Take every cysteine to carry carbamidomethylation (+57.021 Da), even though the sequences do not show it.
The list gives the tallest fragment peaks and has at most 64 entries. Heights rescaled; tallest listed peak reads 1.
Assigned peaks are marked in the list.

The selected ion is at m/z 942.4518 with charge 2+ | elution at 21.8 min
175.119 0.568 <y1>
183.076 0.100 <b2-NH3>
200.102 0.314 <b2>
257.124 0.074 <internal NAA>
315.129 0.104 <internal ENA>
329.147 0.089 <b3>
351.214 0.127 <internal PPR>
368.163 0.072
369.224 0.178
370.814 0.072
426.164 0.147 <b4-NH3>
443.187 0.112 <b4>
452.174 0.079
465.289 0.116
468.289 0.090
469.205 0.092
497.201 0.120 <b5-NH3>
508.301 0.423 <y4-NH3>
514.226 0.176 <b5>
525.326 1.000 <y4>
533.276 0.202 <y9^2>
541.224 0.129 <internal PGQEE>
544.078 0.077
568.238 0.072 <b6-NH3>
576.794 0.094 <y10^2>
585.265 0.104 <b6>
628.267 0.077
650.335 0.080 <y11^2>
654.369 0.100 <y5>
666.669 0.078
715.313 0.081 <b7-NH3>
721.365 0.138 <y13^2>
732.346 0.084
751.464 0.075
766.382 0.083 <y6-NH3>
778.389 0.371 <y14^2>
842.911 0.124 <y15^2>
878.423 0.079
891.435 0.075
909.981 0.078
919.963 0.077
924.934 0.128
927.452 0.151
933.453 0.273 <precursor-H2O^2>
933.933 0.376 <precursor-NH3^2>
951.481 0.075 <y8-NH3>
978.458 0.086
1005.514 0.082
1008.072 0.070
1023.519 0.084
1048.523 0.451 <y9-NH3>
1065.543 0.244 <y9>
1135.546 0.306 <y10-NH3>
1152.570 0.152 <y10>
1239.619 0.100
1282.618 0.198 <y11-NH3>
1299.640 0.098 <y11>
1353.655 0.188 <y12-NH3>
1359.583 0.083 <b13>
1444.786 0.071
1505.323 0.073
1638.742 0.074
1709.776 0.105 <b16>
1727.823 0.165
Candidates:
- AQENAAFSPGQEEPPRR, very strong
Mods: none
Chemical formula: C79H122N26O28
Explained intensity: 75%
Bonds covered: 10 of 16
Residues whose order the peaks leave open: A1-Q2, P9-E12, P14-R16

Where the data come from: Sample details: run type: standard. Peptide fragmentation: HCD. The peptides are synthetic standards.